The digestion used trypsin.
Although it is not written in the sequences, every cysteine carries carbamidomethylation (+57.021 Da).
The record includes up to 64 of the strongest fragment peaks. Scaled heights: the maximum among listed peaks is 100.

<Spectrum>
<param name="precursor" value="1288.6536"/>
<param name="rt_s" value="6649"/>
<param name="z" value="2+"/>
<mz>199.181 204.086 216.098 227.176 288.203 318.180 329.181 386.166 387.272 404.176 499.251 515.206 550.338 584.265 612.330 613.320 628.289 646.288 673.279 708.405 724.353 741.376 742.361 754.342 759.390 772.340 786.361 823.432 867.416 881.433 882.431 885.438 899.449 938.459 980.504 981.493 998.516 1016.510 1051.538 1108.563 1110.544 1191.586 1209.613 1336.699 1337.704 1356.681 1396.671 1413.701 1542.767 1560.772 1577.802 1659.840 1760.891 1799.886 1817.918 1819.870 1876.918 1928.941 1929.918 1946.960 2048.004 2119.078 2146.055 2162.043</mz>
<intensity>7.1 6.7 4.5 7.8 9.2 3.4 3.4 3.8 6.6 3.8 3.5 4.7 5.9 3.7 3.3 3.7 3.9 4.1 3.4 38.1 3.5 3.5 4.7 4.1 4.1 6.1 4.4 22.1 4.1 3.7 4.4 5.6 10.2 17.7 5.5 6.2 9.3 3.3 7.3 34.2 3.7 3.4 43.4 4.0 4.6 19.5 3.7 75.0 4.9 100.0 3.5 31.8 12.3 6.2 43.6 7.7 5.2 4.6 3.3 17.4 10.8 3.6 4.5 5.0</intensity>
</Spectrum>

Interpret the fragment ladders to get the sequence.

Precursor m/z 1288.6536, charge 2+, neutral mass 2575.293 Da.

The y-ion series, read from the C-terminus, with a start of 19.018 (water plus a proton):
y2 288.203: +269.185 = a gap, perhaps L/I + R
y3 387.272: +99.069 = V
y4 550.338: +163.066 = Y
y6 708.405: +158.067 = a gap, perhaps A + S, or G + T
y7 823.432: +115.027 = D
y8 938.459: +115.027 = D
y9 1051.538: +113.079 = L/I
y10 1108.563: +57.025 = G
y11 1209.613: +101.050 = T
y12 1356.681: +147.068 = F
y13 1413.701: +57.020 = G
y14 1560.772: +147.071 = F
y15 1659.840: +99.068 = V
y16 1760.891: +101.051 = T
y17 1817.918: +57.027 = G
y18 1946.960: +129.042 = E
y19 2048.004: +101.044 = T
y20 2162.043: +114.039 = N
Whole peptide (MH+) minus the last y ion: 414.26 = a gap, not read here

For the b series, read from the N-terminus and start from a proton (1.007):
b2 227.176: +226.169 = perhaps L/I + L/I
b ion 759.390: +532.214 = a gap, not read here

Joining the ladders at b 227.176 and y 2162.043: 188.09 = a gap, perhaps S + T

Sequence with mass gaps: <gap 226.169><gap 188.09>NTEGTVFGFTGLDD<gap 158.067>YV<gap 269.185>. I and L are not distinguished.

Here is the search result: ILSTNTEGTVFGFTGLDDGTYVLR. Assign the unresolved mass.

226.169 = IL (calculated 226.168)
188.09 = ST (calculated 188.080)
158.067 = GT (calculated 158.069)
269.185 = LR (calculated 269.185)
The peptide's calculated mass is 2575.281 Da.

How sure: firm
Peak identities:
288.203,y2
387.272,y3
550.338,y4
708.405,y6
823.432,y7
938.459,y8
1051.538,y9
1108.563,y10
1209.613,y11
1356.681,y12
1413.701,y13
1560.772,y14
1659.840,y15
1760.891,y16
1817.918,y17
1946.960,y18
2048.004,y19
2162.043,y20
227.176,b2
759.390,b7
1396.671,y13-NH3
1542.767,y14-H2O
1799.886,y17-H2O
1928.941,y18-H2O
1929.918,y18-NH3
612.330,b6-H2O
613.320,b6-NH3
741.376,b7-H2O
742.361,b7-NH3
899.449,b9-H2O
998.516,b10-H2O
199.181,a2
216.098,internal-TN
404.176,internal-STNT